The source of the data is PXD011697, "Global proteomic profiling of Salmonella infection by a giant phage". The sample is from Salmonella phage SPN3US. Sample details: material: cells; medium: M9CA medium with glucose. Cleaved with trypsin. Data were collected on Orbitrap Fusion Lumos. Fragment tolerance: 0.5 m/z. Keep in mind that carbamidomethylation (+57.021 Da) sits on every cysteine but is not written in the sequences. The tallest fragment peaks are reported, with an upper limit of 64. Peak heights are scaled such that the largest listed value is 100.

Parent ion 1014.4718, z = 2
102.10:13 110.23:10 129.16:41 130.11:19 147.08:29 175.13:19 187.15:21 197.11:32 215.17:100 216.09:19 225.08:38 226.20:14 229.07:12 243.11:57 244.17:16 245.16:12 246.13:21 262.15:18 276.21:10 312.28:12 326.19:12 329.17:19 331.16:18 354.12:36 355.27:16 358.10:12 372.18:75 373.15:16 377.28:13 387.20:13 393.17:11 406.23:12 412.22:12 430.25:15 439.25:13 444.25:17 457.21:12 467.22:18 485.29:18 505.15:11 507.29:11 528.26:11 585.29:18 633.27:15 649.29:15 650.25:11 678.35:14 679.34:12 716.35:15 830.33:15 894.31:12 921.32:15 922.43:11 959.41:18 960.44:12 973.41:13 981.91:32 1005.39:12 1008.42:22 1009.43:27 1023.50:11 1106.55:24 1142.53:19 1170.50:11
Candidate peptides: unassigned
Precursor neutral mass: 2026.929 Da